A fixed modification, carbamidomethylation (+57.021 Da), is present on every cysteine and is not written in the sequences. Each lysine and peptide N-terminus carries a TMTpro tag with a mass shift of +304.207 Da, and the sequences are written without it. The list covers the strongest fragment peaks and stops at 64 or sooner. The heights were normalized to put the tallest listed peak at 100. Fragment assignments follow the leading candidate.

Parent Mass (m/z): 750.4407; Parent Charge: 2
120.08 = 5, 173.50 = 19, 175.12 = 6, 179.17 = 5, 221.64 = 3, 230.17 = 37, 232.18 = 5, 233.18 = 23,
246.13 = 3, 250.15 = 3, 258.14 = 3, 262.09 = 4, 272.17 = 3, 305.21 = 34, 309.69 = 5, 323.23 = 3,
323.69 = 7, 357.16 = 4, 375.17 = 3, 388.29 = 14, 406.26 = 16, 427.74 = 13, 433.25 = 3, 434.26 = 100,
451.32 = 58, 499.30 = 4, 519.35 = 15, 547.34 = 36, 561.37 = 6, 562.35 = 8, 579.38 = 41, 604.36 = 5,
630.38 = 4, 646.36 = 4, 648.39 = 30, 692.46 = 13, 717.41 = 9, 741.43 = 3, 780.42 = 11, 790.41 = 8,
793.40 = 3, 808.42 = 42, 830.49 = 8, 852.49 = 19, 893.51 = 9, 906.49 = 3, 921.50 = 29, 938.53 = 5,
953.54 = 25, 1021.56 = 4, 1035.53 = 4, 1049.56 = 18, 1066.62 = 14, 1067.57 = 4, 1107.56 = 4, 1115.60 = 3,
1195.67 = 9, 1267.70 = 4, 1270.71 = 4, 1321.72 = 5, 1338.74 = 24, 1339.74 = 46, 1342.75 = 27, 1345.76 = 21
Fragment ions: b1 (434.26), y1 (451.32), b4 (808.42), y2 (579.38), b2 (547.34), tag ion (305.21), b3 (648.39), b5 (921.50), y5 (953.54), y4 (852.49), b6 (1049.56), a1 (406.26), a2 (519.35), y6 (1066.62), y3 (692.46), a4 (780.42), a5 (893.51), y2-NH3 (562.35), b4-H2O (790.41), y2-H2O (561.37), int(TC) (262.09), b3-H2O (630.38), a6 (1021.56), int(ITC-H2O) (357.16), int(ITC) (375.17), prec-H2O 2+ (741.43)
Plausible peptides: {"EITCIQK": 0.99}
Modifications: only the fixed ones; Elemental formula: C53[13C]14H116N12[15N]4O19S; Calculated mass: 1498.8674 Da; Precursor error: -0.4 ppm; Matched intensity: 61%; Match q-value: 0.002; Taxon: Rattus norvegicus

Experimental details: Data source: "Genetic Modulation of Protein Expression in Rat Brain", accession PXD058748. Sample from Rattus norvegicus. The sample: material: whole brain. Protease for the digest: trypsin. Tandem mass spectra were obtained on Orbitrap Fusion by means of HCD fragmentation.